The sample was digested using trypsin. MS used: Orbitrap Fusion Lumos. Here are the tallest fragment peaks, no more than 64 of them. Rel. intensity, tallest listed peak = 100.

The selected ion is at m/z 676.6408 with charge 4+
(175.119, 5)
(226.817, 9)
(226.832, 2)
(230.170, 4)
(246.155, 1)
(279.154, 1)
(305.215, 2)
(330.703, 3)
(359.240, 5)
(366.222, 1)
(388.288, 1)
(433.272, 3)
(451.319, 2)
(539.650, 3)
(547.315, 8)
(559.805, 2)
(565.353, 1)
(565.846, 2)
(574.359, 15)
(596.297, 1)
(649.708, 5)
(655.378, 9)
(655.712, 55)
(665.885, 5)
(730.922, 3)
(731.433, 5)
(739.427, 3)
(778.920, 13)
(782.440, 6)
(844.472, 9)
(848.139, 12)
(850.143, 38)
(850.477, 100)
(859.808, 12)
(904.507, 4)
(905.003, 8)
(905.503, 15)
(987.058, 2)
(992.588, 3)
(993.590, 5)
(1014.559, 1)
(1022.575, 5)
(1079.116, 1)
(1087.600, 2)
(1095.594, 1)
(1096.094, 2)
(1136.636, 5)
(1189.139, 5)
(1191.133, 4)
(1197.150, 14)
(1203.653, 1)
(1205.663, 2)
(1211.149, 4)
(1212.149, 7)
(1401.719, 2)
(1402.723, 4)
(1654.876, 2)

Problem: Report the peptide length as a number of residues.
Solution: Its length is 18 residues.

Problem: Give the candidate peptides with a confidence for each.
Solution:
- (+304.21)-QNLAQVERTPDQVK(+304.21)EIAR | 0.99

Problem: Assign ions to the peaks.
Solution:
175.119  y1
246.155  y2
305.215  cleaved tag
359.240  y3
433.272  b1
539.650  y11³⁺
547.315  b2
565.353  y7-H2O²⁺
565.846  y7-NH3²⁺
574.359  y7²⁺
730.922  y10²⁺
731.433  b4
739.427  b14³⁺
778.920  b11²⁺
782.440  b15³⁺
987.058  y14²⁺
1022.575  y15²⁺
1079.116  y16²⁺
1087.600  b7

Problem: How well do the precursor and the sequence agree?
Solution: The computed m/z is 676.6404; the error is therefore +0.6 ppm.

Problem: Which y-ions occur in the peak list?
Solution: y1, y2, y3, y7, y10, y11, y14, y15 and y16.